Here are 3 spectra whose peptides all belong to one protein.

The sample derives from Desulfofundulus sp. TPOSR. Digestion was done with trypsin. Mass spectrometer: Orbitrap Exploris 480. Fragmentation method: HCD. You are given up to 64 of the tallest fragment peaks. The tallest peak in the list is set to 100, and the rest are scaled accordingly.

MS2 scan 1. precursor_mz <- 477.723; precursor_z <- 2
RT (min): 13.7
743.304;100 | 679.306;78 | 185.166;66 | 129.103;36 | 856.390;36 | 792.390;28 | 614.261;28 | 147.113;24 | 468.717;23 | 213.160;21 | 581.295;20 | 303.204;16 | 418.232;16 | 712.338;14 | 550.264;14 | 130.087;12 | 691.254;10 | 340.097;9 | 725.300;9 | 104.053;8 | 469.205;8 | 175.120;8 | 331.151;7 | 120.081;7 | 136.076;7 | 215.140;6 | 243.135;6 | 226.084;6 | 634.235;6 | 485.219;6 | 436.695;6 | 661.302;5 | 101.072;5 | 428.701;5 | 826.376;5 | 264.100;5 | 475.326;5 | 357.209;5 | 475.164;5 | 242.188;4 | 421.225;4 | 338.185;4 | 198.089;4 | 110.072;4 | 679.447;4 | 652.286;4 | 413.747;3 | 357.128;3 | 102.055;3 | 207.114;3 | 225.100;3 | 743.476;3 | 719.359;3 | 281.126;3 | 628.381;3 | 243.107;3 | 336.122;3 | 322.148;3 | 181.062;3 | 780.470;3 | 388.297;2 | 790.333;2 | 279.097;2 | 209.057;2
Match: QNMYDGVK
Probability correct: 0.99
Peak labels: y1 = 147.113; y3 = 303.204; y4 = 418.232; y5 = 581.295; y6 = 712.338; y7 = 826.376; b2 = 243.107; y1-H2O = 129.103; y1-NH3 = 130.087; b2-H2O = 225.100; b2-NH3 = 226.084; b3-NH3 = 357.128; b5-H2O = 634.235; b6-H2O = 691.254; b7-H2O = 790.333; a1 = 101.072; parent-H2O²⁺ = 468.717; parent-NH3²⁺ = 469.205; int(YDG) = 336.122; immonium M = 104.053; immonium Y = 136.076

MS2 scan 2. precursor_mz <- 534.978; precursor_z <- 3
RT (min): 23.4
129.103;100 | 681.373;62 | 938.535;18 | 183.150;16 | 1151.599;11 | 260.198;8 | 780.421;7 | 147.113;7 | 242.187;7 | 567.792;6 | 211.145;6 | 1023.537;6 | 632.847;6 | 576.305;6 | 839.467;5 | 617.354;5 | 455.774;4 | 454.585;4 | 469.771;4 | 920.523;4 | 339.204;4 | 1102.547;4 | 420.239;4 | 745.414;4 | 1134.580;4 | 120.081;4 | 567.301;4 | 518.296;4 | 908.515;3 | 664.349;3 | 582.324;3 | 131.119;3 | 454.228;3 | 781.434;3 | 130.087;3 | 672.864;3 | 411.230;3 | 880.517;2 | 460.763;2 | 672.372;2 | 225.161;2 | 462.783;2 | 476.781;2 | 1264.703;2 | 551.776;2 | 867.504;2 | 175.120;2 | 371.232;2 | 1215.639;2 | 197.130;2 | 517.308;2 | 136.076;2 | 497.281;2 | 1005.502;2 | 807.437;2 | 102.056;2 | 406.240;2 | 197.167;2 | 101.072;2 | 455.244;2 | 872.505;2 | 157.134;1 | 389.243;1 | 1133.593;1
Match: LKPIQDKYVEELK
Probability correct: 0.99
Peak labels: y1 = 147.113; y2 = 260.198; y3 = 389.243; y5 = 617.354; y6 = 780.421; y7 = 908.515; y8 = 1023.537; y9 = 1151.599; y9²⁺ = 576.305; y10 = 1264.703; y10²⁺ = 632.847; y11²⁺ = 681.373; y11³⁺ = 454.585; y12²⁺ = 745.414; y12³⁺ = 497.281; b2 = 242.187; b11²⁺ = 672.372; y1-H2O = 129.103; y1-NH3 = 130.087; y3-H2O = 371.232; y9-H2O = 1133.593; y9-NH3 = 1134.580; y9-H2O²⁺ = 567.301; y9-NH3²⁺ = 567.792; y11-NH3²⁺ = 672.864; b2-NH3 = 225.161; b6-H2O²⁺ = 339.204; int(PI-CO) = 183.150; int(PI) = 211.145; int(PIQDK) = 582.324; immonium Q = 101.072; immonium E = 102.056; immonium Y = 136.076

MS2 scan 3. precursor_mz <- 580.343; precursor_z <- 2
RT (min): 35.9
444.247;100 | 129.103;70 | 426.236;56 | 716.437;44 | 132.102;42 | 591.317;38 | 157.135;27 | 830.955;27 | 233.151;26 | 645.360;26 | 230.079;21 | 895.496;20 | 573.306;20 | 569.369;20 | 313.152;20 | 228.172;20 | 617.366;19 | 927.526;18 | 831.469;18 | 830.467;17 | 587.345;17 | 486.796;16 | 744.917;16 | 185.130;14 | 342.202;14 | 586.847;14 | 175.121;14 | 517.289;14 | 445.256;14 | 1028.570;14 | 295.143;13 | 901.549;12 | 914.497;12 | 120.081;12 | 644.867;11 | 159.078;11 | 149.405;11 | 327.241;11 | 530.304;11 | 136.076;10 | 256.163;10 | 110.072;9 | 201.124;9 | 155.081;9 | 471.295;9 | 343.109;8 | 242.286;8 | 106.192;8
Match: VKVELFPGGTL
Probability correct: 0.99
Peak labels: y1 = 132.102; y2 = 233.151; y5 = 444.247; y6 = 591.317; b2 = 228.172; b3 = 327.241; b5 = 569.369; b6 = 716.437; b9 = 927.526; y5-H2O = 426.236; y6-H2O = 573.306; y9-H2O = 914.497; int(PG) = 155.081; int(GT) = 159.078; int(PGGT) = 313.152; int(VEL) = 342.202; immonium F = 120.081

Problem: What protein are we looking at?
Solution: TRAP-type C4-dicarboxylate transport system, substrate-binding protein (SAMN02745219_00230, A0A1M6APT6, Desulfofundulus thermosubterraneus).

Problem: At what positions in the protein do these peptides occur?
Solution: VKVELFPGGTL (76-86), QNMYDGVK (90-97), LKPIQDKYVEELK (317-329).

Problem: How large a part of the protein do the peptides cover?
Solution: 9% coverage, from 32 of 352 residues.